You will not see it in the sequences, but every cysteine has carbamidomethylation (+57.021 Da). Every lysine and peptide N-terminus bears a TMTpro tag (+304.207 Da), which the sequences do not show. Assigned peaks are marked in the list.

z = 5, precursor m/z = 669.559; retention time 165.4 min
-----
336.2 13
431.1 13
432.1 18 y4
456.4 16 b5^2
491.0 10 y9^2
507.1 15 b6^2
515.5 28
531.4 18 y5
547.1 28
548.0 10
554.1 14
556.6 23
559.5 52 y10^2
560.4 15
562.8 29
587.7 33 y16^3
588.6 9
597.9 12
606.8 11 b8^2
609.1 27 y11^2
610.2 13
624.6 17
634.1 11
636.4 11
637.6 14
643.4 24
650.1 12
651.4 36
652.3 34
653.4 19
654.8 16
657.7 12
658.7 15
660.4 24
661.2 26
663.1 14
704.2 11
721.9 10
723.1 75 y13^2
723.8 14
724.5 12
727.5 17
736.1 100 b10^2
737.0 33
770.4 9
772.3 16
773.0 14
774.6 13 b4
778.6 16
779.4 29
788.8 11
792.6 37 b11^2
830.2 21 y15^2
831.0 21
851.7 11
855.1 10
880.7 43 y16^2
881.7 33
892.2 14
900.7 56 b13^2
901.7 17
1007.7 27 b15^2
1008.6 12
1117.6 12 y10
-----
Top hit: LQVEHTVTEEITDVDLVHAQIHVAEGR via the M+1 peak 0.90
Modified residues: only the fixed ones; Formula: C139[13C]7H237N39[15N]2O48; Calculated mass: 3341.7540 Da; Protein's organism: Homo sapiens; Measured neutral mass: 3342.759 Da (M+1 peak); Stretches of unproven order: L1-E4, V7-T8, A19-H22, A24-R27

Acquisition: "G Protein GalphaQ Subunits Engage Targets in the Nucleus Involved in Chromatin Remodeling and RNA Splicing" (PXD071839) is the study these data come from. Sample from Homo sapiens. Experimental condition: strain: HEK293A; material: cells; extract: streptavidin pulldown of biotinylated proteins; multiplexed conditions: Galphaq(Q209L)-TurboID, Galphaq(wild type)-TurboID, TurboID-CaaX control. enzyme=trypsin. Recorded with CID fragmentation (instrument: Orbitrap Fusion). Fragments were measured at unit resolution, so match them within 0.5 m/z.